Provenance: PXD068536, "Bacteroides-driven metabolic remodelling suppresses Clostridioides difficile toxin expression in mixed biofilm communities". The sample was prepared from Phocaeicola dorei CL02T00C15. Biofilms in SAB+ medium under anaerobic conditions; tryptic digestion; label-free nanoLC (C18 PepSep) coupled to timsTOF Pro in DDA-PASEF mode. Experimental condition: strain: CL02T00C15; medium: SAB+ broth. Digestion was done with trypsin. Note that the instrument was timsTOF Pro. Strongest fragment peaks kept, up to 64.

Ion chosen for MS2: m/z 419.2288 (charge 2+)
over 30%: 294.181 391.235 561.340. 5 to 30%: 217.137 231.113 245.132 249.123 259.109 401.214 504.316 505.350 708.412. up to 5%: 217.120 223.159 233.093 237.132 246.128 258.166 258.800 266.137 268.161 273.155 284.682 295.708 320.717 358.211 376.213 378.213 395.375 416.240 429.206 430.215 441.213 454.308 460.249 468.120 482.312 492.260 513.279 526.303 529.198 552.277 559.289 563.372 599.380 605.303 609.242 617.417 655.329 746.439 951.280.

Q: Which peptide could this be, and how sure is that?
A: EFGLPFK
Probability correct: 0.99
Could also be: none

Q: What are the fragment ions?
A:
249.12,a2
259.11,b2-H2O
294.18,y2
358.21,int LPF
391.24,y3
429.21,b4-H2O
504.32,y4
561.34,y5
708.41,y6